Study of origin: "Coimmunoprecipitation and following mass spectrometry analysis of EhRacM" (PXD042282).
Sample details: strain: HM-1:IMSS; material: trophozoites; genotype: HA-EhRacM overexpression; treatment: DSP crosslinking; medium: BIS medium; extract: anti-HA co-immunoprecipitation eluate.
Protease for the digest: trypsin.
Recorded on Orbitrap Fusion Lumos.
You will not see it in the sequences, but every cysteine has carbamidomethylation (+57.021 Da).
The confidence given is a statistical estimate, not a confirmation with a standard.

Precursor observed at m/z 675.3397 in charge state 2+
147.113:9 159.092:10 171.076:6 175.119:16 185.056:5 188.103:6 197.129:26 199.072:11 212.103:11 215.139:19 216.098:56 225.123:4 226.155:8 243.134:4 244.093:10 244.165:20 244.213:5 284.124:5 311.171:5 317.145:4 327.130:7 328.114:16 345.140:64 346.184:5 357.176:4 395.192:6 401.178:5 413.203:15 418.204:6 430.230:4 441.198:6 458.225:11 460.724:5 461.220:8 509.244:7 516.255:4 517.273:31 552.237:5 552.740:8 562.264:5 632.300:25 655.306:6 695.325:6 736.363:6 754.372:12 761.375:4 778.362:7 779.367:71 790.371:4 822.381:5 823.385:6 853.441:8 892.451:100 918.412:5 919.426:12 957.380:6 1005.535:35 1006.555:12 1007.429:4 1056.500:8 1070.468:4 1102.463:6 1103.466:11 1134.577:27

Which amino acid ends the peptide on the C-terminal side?
R (arginine).

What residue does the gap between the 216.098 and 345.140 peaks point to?
With a residue mass of 129.043, glutamate (E) matches the gap of 129.042.

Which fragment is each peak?
892.451 → y7
779.367 → y6
345.140 → b3
216.098 → b2
1005.535 → y8
517.273 → y4
1134.577 → y9
632.300 → y5
215.139 → int. EI-CO
175.119 → y1
328.114 → b3-NH3
199.072 → b2-NH3
458.225 → b4
244.093 → int. NE
327.130 → b3-H2O
418.204 → y3
188.103 → a2
441.198 → b4-NH3
401.178 → y3-NH3
430.230 → a4
243.134 → int. EI
225.123 → int. EI-H2O
357.176 → int. NEI
317.145 → a3

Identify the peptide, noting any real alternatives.
TNEILFDVNER 99%
Likely interfering peptide: EGPKENVVVIDM[Oxidation]WYGNR, 3+, precursor 674.66. Ions: b3 284.124, y3 346.184, y4 509.244, b6 655.306, y5 695.325, b7 754.372, b8 853.441, y8 1070.468